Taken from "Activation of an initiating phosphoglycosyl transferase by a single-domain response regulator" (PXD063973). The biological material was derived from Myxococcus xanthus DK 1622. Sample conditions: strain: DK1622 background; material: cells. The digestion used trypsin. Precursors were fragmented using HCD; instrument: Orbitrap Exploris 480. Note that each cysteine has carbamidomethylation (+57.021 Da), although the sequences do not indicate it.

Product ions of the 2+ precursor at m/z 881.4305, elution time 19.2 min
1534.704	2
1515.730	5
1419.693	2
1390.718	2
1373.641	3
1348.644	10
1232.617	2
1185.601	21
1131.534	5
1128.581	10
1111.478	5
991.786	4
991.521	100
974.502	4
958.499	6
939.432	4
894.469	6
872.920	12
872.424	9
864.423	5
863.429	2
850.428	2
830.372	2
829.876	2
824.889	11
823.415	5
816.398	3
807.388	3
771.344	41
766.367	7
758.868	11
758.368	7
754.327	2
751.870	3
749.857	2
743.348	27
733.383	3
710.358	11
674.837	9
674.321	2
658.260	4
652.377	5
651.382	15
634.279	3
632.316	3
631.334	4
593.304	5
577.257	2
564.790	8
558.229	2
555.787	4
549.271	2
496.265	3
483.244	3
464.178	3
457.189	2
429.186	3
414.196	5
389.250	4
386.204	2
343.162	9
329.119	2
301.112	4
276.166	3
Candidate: INDAYGHPAGDYVLTR, very strong
PTMs: none
Calculated mass: 1760.8482 Da
Bonds covered: 11 of 15
Protein's organism: Myxococcus xanthus
Precursor neutral mass: 1760.846 Da
Stretches of unproven order: N2-D3, G10-D11, Y12-V13, T15-R16
Annotated peaks:
276.166,y2
301.112,int. NDA
343.162,b3
386.204,a4
389.250,y3
414.196,b4
429.186,int. AYGH
464.178,int. NDAY
496.265,y9²⁺
555.787,y10-H2O²⁺
564.790,y10²⁺
577.257,b5
593.304,y11²⁺
634.279,b6
651.382,y5
674.837,y12²⁺
710.358,y13²⁺
743.348,a7
758.868,y14-H2O²⁺
771.344,b7
824.889,y15²⁺
872.424,prec-H2O²⁺
872.920,prec-NH3²⁺
894.469,y8
939.432,b9
974.502,y9-NH3
991.521,y9
1111.478,b11
1128.581,y10
1185.601,y11
1419.693,y13